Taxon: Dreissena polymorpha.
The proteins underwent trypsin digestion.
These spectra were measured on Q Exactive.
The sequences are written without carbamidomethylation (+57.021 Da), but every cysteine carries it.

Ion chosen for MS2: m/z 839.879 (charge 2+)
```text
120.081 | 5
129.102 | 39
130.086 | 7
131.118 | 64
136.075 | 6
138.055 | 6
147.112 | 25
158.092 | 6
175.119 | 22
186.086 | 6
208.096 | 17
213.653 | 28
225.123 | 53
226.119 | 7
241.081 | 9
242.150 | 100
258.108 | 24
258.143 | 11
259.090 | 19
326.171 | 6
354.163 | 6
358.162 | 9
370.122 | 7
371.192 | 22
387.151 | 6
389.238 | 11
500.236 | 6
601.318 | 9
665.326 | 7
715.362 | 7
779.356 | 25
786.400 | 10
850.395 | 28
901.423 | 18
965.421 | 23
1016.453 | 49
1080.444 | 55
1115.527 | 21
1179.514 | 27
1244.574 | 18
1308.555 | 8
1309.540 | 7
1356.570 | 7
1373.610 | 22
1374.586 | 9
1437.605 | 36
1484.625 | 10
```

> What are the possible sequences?
LQEEVDDANM(ox)ELEK
Certainty: 99%

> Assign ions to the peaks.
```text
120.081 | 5 ?
129.102 | 39 y1-H2O
130.086 | 7 y1-NH3
131.118 | 64 ?
136.075 | 6 ?
138.055 | 6 ?
147.112 | 25 y1
158.092 | 6 internal-AN-CO
175.119 | 22 ?
186.086 | 6 internal-AN
208.096 | 17 ?
213.653 | 28 ?
225.123 | 53 b2-NH3
226.119 | 7 ?
241.081 | 9 internal-EE-H2O
242.150 | 100 b2
258.108 | 24 internal-QE
258.143 | 11 y2-H2O
259.090 | 19 internal-EE
326.171 | 6 ?
354.163 | 6 b3-NH3
358.162 | 9 internal-EEV
370.122 | 7 ?
371.192 | 22 b3
387.151 | 6 internal-QEE
389.238 | 11 y3
500.236 | 6 b4
601.318 | 9 y5-CH4SO
665.326 | 7 ?
715.362 | 7 y6-CH4SO
779.356 | 25 y6
786.400 | 10 y7-CH4SO
850.395 | 28 y7
901.423 | 18 y8-CH4SO
965.421 | 23 y8
1016.453 | 49 y9-CH4SO
1080.444 | 55 y9
1115.527 | 21 ?
1179.514 | 27 y10
1244.574 | 18 ?
1308.555 | 8 y11
1309.540 | 7 ?
1356.570 | 7 ?
1373.610 | 22 y12-CH4SO
1374.586 | 9 ?
1437.605 | 36 y12
1484.625 | 10 ?
```

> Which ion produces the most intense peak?
Ion: b2. m/z: 242.150. Corresponds to the first 2 residues (LQ), charge 1+.